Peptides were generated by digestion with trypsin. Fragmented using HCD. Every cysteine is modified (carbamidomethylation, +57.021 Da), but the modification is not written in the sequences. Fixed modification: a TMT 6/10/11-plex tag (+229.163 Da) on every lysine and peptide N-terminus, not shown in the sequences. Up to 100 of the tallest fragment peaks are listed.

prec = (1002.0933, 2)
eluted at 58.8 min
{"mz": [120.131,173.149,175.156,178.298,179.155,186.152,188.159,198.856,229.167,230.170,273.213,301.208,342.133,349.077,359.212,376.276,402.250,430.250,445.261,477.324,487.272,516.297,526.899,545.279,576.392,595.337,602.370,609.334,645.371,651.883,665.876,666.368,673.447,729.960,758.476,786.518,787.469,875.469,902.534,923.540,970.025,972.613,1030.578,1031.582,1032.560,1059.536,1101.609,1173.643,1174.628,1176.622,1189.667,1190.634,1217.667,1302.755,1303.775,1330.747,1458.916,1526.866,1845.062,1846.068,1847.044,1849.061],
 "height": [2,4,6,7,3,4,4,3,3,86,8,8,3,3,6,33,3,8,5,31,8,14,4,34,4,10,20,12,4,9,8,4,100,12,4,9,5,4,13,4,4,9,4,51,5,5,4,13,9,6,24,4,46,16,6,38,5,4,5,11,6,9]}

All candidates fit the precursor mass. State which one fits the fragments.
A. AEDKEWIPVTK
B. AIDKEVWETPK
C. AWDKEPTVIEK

Chosen: A (AEDKEWIPVTK). Matches among the b and y ions: 19 for A, 3 for B and 2 for C.

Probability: 99%
Interpreted peaks:
230.17	whole tag
273.21	a1
301.21	b1
376.28	y1
430.25	b2
477.32	y2
516.30	b5^2
545.28	b3
576.39	y3
609.33	b6^2
665.88	b7^2
673.45	y4
729.96	y8^2
787.47	y9^2
902.53	b4
972.61	y6
1031.58	b5
1189.67	a6
1217.67	b6
1302.76	a7
1330.75	b7
1458.92	y8
1526.87	b9